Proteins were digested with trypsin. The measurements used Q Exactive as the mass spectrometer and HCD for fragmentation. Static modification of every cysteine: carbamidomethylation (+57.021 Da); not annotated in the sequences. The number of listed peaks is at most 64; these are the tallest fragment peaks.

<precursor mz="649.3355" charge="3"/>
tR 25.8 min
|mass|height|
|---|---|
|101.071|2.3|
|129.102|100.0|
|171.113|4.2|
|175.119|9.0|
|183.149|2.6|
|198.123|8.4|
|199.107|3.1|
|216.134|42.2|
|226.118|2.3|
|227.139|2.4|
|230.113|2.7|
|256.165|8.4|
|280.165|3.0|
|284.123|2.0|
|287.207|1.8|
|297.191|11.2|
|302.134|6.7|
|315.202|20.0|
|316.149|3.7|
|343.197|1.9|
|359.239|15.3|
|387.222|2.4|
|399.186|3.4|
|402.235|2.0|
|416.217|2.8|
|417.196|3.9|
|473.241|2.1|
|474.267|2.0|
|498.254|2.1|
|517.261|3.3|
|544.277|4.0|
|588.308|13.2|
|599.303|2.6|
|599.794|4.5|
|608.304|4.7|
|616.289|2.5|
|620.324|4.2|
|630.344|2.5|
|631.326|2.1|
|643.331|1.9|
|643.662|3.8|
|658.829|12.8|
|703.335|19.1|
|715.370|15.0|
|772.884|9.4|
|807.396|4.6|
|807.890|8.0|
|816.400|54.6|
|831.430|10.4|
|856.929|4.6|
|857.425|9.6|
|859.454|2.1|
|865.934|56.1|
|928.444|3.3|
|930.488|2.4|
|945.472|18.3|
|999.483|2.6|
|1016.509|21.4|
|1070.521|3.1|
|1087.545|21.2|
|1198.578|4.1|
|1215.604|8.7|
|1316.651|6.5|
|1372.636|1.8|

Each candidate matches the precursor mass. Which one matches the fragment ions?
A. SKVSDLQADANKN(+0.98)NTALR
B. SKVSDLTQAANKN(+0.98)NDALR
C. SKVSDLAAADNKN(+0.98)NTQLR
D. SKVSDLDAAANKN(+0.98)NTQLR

SKVSDLTQAANKN(+0.98)NDALR, labeled B. In terms of matched b and y ions, the counts are 13 for A, 27 for B, 12 for C and 12 for D.

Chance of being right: 0.98
Peak identities: 175.12 [y1+], 359.24 [y3+], 474.27 [y4+], 588.31 [y5+], 703.34 [y6+], 831.43 [y7+], 416.22 [y7++], 945.47 [y8+], 473.24 [y8++], 1016.51 [y9+], 1087.55 [y10+], 544.28 [y10++], 1215.60 [y11+], 608.30 [y11++], 1316.65 [y12+], 658.83 [y12++], 715.37 [y13++], 772.88 [y14++], 816.40 [y15++], 865.93 [y16++], 620.32 [y17+++], 216.13 [b2+], 315.20 [b3+], 402.24 [b4+], 517.26 [b5+], 630.34 [b6+], 859.45 [b8+], 930.49 [b9+], 928.44 [y8-NH3+], 999.48 [y9-NH3+], 1070.52 [y10-NH3+], 1198.58 [y11-NH3+], 599.30 [y11-H2O++], 599.79 [y11-NH3++], 807.40 [y15-H2O++], 807.89 [y15-NH3++], 856.93 [y16-H2O++], 857.43 [y16-NH3++], 198.12 [b2-H2O+], 199.11 [b2-NH3+], 297.19 [b3-H2O+], 287.21 [a3+], 643.33 [precursor-H2O+++], 643.66 [precursor-NH3+++], 230.11 [internal TQ], 284.12 [internal VSD-H2O], 302.13 [internal VSD], 316.15 [internal SDL], 343.20 [internal LTQ], 417.20 [internal SDLT], 101.07 [immonium Q]